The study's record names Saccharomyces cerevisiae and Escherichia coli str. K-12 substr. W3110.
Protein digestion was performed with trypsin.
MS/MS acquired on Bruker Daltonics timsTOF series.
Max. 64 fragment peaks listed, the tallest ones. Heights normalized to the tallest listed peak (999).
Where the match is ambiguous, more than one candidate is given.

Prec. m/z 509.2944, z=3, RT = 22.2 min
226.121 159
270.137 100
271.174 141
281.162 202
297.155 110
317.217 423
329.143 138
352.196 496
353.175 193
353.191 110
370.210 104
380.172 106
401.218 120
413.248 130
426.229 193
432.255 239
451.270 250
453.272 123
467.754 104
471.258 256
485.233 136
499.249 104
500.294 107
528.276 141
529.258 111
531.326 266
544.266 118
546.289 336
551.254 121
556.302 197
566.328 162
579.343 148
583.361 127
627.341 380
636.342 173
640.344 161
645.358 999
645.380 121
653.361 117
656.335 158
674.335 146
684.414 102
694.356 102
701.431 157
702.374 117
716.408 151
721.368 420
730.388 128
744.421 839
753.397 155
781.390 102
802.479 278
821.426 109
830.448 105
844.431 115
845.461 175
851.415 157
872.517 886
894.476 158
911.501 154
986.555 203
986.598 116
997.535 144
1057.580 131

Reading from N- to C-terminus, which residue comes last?
K, lysine.

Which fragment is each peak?
317.217 = y3 +GIK, 546.289 = y5 +ND, 645.358 = y6 +V, 744.421 = y7 +V, 872.517 = y8 +K, 986.555 = y9 +N, 1057.580 = y10 +A, 370.210 = b4, 528.276 = y5-H2O, 529.258 = y5-NH3, 627.341 = y6-H2O, 281.162 = b3-H2O, 352.196 = b4-H2O, 353.175 = b4-NH3, 451.270 = b5-H2O, 636.342 = b7-H2O, 432.255 = b9-H2O 2+, 271.174 = a3, 329.143 = internal-VND, 413.248 = internal-VANK

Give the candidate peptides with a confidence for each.
QAVAVANKVVNDGIK
Reliability: 0.99

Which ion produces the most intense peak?
It is y6 at m/z 645.358: the last 6 residues (VNDGIK), charge 1+.

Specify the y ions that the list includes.
y3, y5, y6, y7, y8, y9 and y10.